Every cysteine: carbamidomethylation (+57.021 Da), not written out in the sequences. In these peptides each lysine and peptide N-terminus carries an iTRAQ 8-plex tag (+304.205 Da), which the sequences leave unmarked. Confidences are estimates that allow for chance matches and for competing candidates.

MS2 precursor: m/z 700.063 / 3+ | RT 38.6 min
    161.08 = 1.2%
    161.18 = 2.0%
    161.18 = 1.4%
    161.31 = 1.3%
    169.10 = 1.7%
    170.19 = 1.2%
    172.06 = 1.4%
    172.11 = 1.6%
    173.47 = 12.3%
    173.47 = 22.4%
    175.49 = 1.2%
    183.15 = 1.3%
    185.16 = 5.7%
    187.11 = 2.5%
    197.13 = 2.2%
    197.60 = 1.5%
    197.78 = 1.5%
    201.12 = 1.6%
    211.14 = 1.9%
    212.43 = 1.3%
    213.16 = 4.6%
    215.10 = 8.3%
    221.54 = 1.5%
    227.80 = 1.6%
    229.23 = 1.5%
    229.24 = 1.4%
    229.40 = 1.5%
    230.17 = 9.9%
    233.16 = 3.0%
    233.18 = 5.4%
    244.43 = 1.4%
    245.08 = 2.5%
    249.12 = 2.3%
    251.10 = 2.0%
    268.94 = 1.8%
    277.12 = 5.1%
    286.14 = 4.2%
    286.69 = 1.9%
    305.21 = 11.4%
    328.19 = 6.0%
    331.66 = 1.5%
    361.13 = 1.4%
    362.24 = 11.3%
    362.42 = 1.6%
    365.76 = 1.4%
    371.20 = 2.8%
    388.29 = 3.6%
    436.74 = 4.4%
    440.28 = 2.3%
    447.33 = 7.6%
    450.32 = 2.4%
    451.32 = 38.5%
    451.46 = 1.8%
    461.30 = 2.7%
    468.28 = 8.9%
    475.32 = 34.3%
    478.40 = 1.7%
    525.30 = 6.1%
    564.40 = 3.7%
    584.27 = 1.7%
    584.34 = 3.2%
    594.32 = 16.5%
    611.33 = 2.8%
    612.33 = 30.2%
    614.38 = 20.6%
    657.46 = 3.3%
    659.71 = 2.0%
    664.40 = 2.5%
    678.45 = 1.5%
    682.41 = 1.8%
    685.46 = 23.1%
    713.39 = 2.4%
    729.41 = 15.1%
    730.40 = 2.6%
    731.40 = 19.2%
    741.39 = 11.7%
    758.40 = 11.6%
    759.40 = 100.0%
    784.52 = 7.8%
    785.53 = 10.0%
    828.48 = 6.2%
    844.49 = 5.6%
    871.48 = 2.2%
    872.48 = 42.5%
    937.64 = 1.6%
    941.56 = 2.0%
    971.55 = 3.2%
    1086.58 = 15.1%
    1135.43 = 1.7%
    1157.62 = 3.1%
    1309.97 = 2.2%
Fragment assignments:
internal IV-CO: 185.16
internal VD-CO: 187.11
internal IV: 213.16
internal VD: 215.10
internal VDA: 286.14
cleaved tag: 305.21
internal IVD: 328.19
a1: 440.28
y1: 451.32
b1: 468.28
b2: 525.30
a3: 584.34
b3-H2O: 594.32
b3: 612.33
y2: 614.38
y3: 729.41
y3 iso1: 730.40
a4: 731.40
b4-H2O: 741.39
b4: 759.40
y4: 828.48
a5: 844.49
b5: 872.48
y5: 941.56
b6: 971.55
b7: 1086.58
b8: 1157.62
Sequences that fit:
1. YGSFIVDALVDYK | 0.99
Elemental formula: C85[13C]14H152N20[15N]2O27
Calculated mass: 2097.1608 Da
Matched intensity: 60%
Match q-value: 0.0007
Residues whose order the peaks leave open: none

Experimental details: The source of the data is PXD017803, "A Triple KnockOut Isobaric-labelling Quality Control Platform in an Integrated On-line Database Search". The origin of the sample is Saccharomyces cerevisiae. The digest was prepared with trypsin. The method of fragmentation was HCD.